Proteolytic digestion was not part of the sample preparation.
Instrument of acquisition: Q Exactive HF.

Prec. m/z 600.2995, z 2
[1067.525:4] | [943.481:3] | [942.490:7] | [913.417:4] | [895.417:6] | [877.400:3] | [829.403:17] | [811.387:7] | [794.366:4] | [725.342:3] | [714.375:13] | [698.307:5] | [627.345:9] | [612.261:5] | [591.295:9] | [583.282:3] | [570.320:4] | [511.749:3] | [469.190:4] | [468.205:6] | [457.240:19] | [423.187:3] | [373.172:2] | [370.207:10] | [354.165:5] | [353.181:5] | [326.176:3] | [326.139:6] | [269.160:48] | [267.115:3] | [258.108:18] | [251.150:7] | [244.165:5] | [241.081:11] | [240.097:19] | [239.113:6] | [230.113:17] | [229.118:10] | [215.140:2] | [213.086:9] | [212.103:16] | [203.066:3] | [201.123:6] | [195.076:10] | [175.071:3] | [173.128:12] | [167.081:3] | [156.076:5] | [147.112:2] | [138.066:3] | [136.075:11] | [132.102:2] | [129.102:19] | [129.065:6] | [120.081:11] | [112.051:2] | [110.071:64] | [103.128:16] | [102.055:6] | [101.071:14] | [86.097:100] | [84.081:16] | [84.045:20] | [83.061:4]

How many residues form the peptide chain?
The peptide is 11 residues long.

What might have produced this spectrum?
QEIDSGISTHL
Assignment confidence: 99%

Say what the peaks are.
{"immonium L/I": 86.097, "immonium H": 110.071, "y2+": 269.160, "immonium E-H2O": 84.045, "y4+": 457.240, "b2-H2O+": 240.097, "b2+": 258.108, "a2+": 230.113, "y8+": 829.403, "a1+": 101.071, "y7+": 714.375, "internal IS-CO": 173.128, "b2-NH3+": 241.081, "internal ID": 229.118, "y3+": 370.207, "y6+": 627.345, "p-H2O++": 591.295, "y8-H2O+": 811.387, "y2-H2O+": 251.150, "y9+": 942.490, "internal TH": 239.113, "immonium E": 102.055, "b4-H2O+": 468.205, "internal IS": 201.123, "b3-NH3+": 354.165, "b6-H2O+": 612.261, "b3-H2O+": 353.181, "b9-H2O+": 913.417, "y5+": 570.320, "b4-NH3+": 469.190, "b7-H2O+": 725.342, "internal DS-CO": 175.071, "internal DS": 203.066, "y1+": 132.102, "internal IDSG": 373.172}

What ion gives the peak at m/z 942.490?
Peak m/z 942.490 -> y9+: the last 9 residues (IDSGISTHL), charge 1+.